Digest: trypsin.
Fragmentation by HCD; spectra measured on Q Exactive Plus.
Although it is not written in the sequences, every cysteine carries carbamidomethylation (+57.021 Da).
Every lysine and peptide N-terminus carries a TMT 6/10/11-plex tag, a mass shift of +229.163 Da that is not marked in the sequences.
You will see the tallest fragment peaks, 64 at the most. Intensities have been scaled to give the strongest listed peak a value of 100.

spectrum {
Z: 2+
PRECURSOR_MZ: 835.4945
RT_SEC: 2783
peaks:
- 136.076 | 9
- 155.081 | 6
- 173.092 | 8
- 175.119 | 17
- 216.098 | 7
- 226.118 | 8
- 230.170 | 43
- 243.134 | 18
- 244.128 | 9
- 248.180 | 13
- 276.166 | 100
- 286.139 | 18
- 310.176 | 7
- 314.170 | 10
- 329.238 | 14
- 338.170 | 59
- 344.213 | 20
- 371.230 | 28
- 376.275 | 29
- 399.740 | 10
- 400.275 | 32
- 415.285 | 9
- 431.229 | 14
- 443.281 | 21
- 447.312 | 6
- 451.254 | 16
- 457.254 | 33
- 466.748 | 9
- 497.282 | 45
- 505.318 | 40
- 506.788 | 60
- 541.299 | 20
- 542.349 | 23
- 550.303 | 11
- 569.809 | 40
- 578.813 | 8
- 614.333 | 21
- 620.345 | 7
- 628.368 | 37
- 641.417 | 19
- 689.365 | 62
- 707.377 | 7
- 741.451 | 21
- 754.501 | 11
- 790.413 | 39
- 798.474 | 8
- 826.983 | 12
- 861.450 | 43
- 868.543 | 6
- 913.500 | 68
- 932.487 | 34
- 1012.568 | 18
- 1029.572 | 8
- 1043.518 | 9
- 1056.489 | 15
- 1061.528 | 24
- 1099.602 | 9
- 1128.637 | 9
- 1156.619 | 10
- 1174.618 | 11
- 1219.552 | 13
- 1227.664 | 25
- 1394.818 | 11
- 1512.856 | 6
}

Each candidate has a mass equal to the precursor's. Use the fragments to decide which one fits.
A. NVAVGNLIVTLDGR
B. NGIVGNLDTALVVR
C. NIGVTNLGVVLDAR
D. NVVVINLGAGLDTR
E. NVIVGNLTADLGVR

Candidate D. b and y ions matched: 3 for A, 3 for B, 2 for C, 11 for D and 3 for E.

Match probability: 99%
Marked peaks: y1 175.119; intact tag 230.170; y2 276.166; int GLD 286.139; b1 344.213; a2 415.285; b2 443.281; b3 542.349; b4 641.417; b5 754.501; precursor-NH3^2 826.983; b6 868.543; y10 1029.572; y11 1128.637; b12 1394.818